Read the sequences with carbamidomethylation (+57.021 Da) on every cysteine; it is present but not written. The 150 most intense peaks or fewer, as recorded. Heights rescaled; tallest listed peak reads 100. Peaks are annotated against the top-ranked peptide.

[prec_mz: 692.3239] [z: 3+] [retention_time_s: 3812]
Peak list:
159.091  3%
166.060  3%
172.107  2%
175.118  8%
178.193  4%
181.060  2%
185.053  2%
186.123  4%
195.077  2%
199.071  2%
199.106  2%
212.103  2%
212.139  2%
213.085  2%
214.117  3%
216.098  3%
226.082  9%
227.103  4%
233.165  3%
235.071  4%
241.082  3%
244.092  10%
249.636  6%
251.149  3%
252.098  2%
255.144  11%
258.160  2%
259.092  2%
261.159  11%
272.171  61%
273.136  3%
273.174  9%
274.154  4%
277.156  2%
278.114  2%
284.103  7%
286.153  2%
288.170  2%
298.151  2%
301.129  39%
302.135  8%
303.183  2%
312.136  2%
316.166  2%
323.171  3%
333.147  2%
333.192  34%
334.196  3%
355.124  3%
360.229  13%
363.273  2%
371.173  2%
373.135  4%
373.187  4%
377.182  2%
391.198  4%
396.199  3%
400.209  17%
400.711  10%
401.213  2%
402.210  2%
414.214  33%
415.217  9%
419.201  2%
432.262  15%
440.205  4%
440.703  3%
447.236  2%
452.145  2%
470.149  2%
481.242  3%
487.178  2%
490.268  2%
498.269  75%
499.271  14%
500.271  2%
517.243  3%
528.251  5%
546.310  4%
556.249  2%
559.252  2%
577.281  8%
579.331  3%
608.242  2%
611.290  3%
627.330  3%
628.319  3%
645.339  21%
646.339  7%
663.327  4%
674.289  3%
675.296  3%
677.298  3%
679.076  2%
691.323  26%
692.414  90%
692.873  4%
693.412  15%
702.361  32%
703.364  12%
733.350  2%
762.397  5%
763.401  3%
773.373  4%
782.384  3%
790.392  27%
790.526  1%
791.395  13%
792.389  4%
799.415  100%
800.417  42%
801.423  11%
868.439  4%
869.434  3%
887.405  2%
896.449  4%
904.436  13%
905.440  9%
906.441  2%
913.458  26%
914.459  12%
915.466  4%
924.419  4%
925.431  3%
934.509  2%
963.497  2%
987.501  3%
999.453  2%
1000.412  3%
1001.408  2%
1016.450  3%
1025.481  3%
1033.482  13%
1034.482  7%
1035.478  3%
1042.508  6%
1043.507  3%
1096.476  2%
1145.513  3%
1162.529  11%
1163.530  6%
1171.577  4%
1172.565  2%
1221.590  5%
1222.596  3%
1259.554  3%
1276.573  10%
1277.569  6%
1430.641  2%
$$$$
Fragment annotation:
  175.118 y1 +R
  272.171 y2 +P
  498.269 y4 +PE
  249.636 y4++
  645.339 y5 +F
  323.171 y5++
  702.361 y6 +G
  799.415 y7 +P
  400.209 y7++
  913.458 y8 +N
  1042.508 y9 +E
  301.129 b2 +YH
  414.214 b3 +I
  577.281 b4 +Y
  790.392 b6 +NV
  904.436 b7 +N
  1033.482 b8 +E
  517.243 b8++
  1162.529 b9 +E
  1276.573 b10 +N
  1430.641 b12 +PG
  255.144 y2-NH3
  481.242 y4-NH3
  627.330 y5-H2O
  628.319 y5-NH3
  782.384 y7-NH3
  391.198 y7-H2O++
  1025.481 y9-NH3
  396.199 b3-H2O
  674.289 b5-NH3
  773.373 b6-NH3
  887.405 b7-NH3
  1016.450 b8-NH3
  1145.513 b9-NH3
  1259.554 b10-NH3
  273.136 a2
  762.397 a6
  212.103 internal-NP
  216.098 internal-NE-CO
  226.082 internal-NE-H2O
  227.103 internal-PE
  241.082 internal-EE-H2O
  244.092 internal-NE
  259.092 internal-EE
  277.156 internal-IY
  278.114 internal-YN
  355.124 internal-NEE-H2O
  373.135 internal-NEE
  377.182 internal-YNV
  487.178 internal-NEEN
  490.268 internal-IYNV
  528.251 internal-PGFPE
  273.174 y2 isotope
  302.135 b2 isotope
  400.711 y7++ isotope
  401.213 y7++ 2nd isotope
  415.217 b3 isotope
  499.271 y4 isotope
  500.271 y4 2nd isotope
  646.339 y5 isotope
  703.364 y6 isotope
  763.401 a6 isotope
  791.395 b6 isotope
  800.417 y7 isotope
  801.423 y7 2nd isotope
  905.440 b7 isotope
  906.441 b7 2nd isotope
  914.459 y8 isotope
  915.466 y8 2nd isotope
  1034.482 b8 isotope
  1035.478 b8 2nd isotope
  1043.507 y9 isotope
  1163.530 b9 isotope
  1277.569 b10 isotope
Assignment: YHIYNVNEENPGFPEPR
Confidence in the match: 0.99
Formula: C94H131N25O29 | Cleavages seen: 13 of 16 | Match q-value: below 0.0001 | Source protein: Rhodopsin kinase GRK1 (GRK1, Q15835) | Residues: 277-293

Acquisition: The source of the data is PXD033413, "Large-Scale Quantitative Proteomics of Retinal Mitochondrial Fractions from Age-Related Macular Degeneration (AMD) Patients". Species: Homo sapiens. Conditions of this sample: material: retinal pigment epithelium, organelle-enriched fraction; clinical group: early AMD (Minnesota Grading System stage 2). For digestion, trypsin was used. The mass spectrometer used for acquisition was Orbitrap Fusion Lumos.